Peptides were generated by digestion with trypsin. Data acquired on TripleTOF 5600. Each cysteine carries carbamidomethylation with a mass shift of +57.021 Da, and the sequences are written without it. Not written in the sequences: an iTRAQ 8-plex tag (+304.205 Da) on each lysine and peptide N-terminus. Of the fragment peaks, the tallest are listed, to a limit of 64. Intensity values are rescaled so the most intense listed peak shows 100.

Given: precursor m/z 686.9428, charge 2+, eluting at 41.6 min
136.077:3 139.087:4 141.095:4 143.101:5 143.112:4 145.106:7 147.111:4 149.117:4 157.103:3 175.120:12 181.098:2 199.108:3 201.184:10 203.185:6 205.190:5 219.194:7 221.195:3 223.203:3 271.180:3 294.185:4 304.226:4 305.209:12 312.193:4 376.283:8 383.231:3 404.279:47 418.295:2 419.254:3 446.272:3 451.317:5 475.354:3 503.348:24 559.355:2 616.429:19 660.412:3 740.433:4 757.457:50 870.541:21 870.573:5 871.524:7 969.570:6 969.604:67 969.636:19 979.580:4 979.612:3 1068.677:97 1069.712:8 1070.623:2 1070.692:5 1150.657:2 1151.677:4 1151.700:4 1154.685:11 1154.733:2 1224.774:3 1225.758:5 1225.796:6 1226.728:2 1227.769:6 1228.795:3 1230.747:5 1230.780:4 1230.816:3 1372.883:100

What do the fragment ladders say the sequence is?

In neutral form, the 2+ precursor at m/z 686.9428 has a mass of 1371.871 Da.

Here is the y series, read from the C-terminus and starting from water plus a proton (19.018):
y1 175.120: +156.102 = R
y 446.272: +271.152 = a gap, not read here
y 559.355: +113.083 = L/I
y 660.412: +101.057 = T
y 757.457: +97.045 = P
y 870.541: +113.084 = L/I
y 969.604: +99.063 = V
Intact peptide (MH+) less the final y ion: 403.27 = V with the terminal +304.21

b ladder (N-terminus first), start = proton (1.007):
b1 404.279: +403.272 = V with the terminal +304.21
b2 503.348: +99.069 = V
b3 616.429: +113.081 = L/I

So far the sequence reads VVLPTL(271.152 Da)R, with masses in place of the unread parts. Read L as L or I.

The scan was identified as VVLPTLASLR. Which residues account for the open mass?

ASL accounts for the 271.152 gap (calc. 271.153).
The whole peptide comes to 1371.876 Da, against 1371.871 measured.

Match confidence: 0.99
Marked peaks: y(1) +R = 175.12; y(4) +ASL = 446.27; y(5) +L = 559.36; y(6) +T = 660.41; y(7) +P = 757.46; y(8) +L = 870.54; y(9) +V = 969.60; b(1) +V = 404.28; b(2) +V = 503.35; b(3) +L = 616.43; y(2)-NH3 = 271.18; y(7)-NH3 = 740.43; a(1) = 376.28; a(2) = 475.35; precursor = 1372.88; int LPT = 312.19; int PTLA = 383.23; tag ion = 305.21